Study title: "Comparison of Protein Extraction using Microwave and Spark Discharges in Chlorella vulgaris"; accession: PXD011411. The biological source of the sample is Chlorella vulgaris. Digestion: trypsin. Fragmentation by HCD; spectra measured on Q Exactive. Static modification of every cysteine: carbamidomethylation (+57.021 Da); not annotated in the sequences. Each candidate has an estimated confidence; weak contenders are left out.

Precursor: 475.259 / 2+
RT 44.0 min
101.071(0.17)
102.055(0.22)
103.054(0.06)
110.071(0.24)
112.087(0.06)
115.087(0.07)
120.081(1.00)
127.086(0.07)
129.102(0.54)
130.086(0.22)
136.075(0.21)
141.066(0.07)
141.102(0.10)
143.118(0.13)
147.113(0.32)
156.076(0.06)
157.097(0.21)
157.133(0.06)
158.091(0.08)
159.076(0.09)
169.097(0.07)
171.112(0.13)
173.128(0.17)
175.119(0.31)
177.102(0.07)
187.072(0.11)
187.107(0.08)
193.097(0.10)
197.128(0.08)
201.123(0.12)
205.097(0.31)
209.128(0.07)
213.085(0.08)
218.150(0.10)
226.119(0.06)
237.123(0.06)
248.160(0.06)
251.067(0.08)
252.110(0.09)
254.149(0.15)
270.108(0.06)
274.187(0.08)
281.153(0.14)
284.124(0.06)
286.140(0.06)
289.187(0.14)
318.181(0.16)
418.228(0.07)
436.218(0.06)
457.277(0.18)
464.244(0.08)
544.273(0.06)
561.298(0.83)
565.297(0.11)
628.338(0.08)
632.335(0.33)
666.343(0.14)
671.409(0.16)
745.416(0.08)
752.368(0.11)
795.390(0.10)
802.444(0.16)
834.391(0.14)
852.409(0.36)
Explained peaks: {"120.081": "immonium F", "561.298": "y5", "632.335": "y6", "205.097": "b2", "175.119": "y1", "318.181": "b3", "802.444": "y8", "281.153": "y5^2+", "158.091": "y1-NH3", "464.244": "y4", "745.416": "y7", "177.102": "a2", "286.140": "internal-PTS", "112.087": "immonium R-NH3", "544.273": "y5-NH3"}
Sequences that fit: {"FGLAPTSTR": 0.99}
Mods: none
Chemical formula: C42H68N12O13
Calculated monoisotopic mass: 948.5029 Da
Share of listed intensity explained: 37%
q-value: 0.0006
Protein match: PSI-K (D9Q98_002296, A0A9D4TW94)
Order not fixed by the main ion series: T6-T8